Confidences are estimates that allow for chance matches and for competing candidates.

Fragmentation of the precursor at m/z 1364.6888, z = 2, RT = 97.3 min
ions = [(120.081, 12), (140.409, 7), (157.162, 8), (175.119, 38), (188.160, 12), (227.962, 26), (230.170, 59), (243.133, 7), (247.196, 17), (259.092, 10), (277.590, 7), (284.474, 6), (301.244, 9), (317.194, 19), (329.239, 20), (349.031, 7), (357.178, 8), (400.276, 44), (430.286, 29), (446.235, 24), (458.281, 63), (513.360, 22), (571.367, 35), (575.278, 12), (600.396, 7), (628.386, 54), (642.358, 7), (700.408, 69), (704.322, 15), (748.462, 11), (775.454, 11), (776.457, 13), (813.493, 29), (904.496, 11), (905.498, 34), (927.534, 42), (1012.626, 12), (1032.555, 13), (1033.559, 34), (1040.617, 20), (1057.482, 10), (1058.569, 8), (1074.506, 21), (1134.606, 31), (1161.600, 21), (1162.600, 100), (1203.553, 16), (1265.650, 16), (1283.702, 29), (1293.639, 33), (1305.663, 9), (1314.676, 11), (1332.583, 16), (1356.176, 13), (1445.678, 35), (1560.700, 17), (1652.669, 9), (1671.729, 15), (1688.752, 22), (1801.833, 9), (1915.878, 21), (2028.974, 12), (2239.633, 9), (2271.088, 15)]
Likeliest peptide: (+229.16)-K(+100.02)LELNIQDLEEQLEEEEAAR
Confidence: 0.90
Competing matches: -
Modifications: a TMT 6/10/11-plex tag on the N-terminus and succinylation on K1 | Formula: C113[13C]4H191N28[15N]O45 | Mass error: -0.8 ppm | Neutral mass: 2727.363 Da | Stretches of unproven order: Q12-E14
Peak labels: y1+ = 175.119; y3+ = 317.194; y4+ = 446.235; y5+ = 575.278; y6+ = 704.322; y9+ = 1074.506; y10+ = 1203.553; y11+ = 1332.583; y12+ = 1445.678; y13+ = 1560.700; y14+ = 1688.752; y15+ = 1801.833; y16+ = 1915.878; y17+ = 2028.974; y19+ = 2271.088; b1+ = 458.281; b2+ = 571.367; b3+ = 700.408; b4+ = 813.493; b5+ = 927.534; b6+ = 1040.617; b8+ = 1283.702; y9-NH3+ = 1057.482; y14-NH3+ = 1671.729; a1+ = 430.286; a6+ = 1012.626; prec-NH3++ = 1356.176; int LE = 243.133; int EE = 259.092; int ELN = 357.178; tag ion = 230.170

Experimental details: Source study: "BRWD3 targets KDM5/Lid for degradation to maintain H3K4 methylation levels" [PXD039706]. The sample was sourced from Drosophila melanogaster. Sample conditions: material: embryos; time: 18-24 h after egg laying; extract: anti-HA immunoprecipitation; mixed conditions: BRWD3-HA IP and Oregon-R control IP, 3 replicates each. The digestion used trypsin. The spectra come from Orbitrap Fusion, and fragmentation was by HCD.